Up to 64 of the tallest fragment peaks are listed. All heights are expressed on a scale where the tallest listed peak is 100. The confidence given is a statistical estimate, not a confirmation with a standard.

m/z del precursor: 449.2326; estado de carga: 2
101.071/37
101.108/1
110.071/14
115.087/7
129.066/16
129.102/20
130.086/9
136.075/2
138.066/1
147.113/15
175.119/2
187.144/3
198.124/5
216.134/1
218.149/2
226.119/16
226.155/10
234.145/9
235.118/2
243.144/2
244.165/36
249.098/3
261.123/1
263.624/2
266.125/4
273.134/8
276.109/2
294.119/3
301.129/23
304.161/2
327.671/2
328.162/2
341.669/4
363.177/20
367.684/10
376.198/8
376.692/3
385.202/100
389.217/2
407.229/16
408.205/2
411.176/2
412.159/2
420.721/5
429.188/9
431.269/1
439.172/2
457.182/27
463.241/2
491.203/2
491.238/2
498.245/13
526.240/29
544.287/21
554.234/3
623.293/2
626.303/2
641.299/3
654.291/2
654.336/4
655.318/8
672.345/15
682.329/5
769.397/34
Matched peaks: y1+ +K = 147.113 | y2+ +P = 244.165 | y3+ +Y = 407.229 | y4+ +H = 544.287 | y5+ +Q = 672.345 | y6+ +P = 769.397 | y6++ = 385.202 | y7++ +A = 420.721 | b2+ +GA = 129.066 | b3+ +P = 226.119 | b5+ +QH = 491.238 | y1-H2O+ = 129.102 | y1-NH3+ = 130.086 | y2-H2O+ = 226.155 | y3-H2O+ = 389.217 | y5-NH3+ = 655.318 | y5-NH3++ = 328.162 | y6-NH3++ = 376.692 | a2+ = 101.071 | a3+ = 198.124 | a5+ = 463.241 | int YP = 261.123 | int QH = 266.125 | int HY-CO = 273.134 | int HY = 301.129 | int PQH = 363.177 | int QHY = 429.188 | int PQHY = 526.240 | int PQHYP = 623.293 | immonium K = 101.108 | immonium H = 110.071 | immonium Y = 136.075
What it could be:
1) GAPQHYPK: near certain, 99%
Theoretical neutral mass: 896.4505 Da | Intensity explained: 79% | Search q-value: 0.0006 | Source protein: Eukaryotic translation initiation factor 4 gamma 2 (EIF4G2, P78344) | Protein's organism: Homo sapiens | Precursor neutral mass: 896.451 Da

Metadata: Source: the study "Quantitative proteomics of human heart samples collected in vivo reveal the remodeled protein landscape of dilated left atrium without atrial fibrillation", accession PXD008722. The sample material stems from Homo sapiens. Recorded for this sample: material: right atrium biopsy; clinical group: mitral valve regurgitation; fraction: 11. Proteins were proteolysed with trypsin. The spectra come from Q Exactive, and fragmentation was by HCD.